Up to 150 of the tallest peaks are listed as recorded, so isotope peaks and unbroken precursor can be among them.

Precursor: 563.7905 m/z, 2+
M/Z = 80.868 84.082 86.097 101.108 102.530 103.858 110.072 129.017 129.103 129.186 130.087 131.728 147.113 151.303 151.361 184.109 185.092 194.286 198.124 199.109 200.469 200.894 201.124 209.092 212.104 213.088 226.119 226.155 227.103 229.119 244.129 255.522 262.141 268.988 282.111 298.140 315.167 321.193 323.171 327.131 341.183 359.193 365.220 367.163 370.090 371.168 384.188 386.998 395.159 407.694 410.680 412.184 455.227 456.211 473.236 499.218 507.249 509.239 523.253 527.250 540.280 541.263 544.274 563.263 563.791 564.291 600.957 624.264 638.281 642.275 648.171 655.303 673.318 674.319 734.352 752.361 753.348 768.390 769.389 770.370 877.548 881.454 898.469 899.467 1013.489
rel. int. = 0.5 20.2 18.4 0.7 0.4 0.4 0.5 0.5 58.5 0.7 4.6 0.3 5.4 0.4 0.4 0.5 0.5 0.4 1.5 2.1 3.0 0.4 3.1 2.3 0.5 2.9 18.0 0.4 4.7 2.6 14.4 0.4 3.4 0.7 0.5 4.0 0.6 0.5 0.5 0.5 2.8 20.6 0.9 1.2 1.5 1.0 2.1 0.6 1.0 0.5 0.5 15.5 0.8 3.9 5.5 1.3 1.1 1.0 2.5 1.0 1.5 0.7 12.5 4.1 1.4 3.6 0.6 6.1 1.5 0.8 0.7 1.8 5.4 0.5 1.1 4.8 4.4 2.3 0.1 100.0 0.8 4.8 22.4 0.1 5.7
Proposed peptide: IDKPEANPDK 0.99
Mods: none; Elemental formula: C48H79N13O18; Calculated monoisotopic mass: 1125.5666 Da; Intensity explained: 85%; Backbone bonds with an ion: 9 of 9; Neutral mass: 1125.566 Da; Order not shown by the fragments: none
Interpreted peaks: 147.113 -> y1 | 262.141 -> y2 | 359.193 -> y3 | 473.236 -> y4 | 544.274 -> y5 | 673.318 -> y6 | 770.370 -> y7 | 898.469 -> y8 | 1013.489 -> y9 | 507.249 -> y9++ | 229.119 -> b2 | 768.390 -> b7 | 129.103 -> y1-H2O | 130.087 -> y1-NH3 | 244.129 -> y2-H2O | 341.183 -> y3-H2O | 455.227 -> y4-H2O | 456.211 -> y4-NH3 | 527.250 -> y5-NH3 | 655.303 -> y6-H2O | 752.361 -> y7-H2O | 753.348 -> y7-NH3 | 201.124 -> a2 | 563.791 -> precursor++ | 184.109 -> internal NP-CO | 185.092 -> internal PD-CO | 199.109 -> internal PE-CO | 209.092 -> internal PE-H2O | 212.104 -> internal NP | 213.088 -> internal PD | 226.155 -> internal KP | 227.103 -> internal PE | 298.140 -> internal PEA | 327.131 -> internal NPD | 412.184 -> internal PEAN | 509.239 -> internal PEANP | 624.264 -> internal PEANPD | 84.082 -> immonium K-NH3 | 86.097 -> immonium L/I | 101.108 -> immonium K | 674.319 -> y6 isotope | 769.389 -> b7 isotope | 899.467 -> y8 isotope

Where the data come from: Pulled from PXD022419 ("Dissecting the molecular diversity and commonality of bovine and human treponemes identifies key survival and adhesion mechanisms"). Sample conditions: organism: Treponema phagedenis; material: cell pellet. Protease for the digest: trypsin. Spectra were acquired on Q Exactive.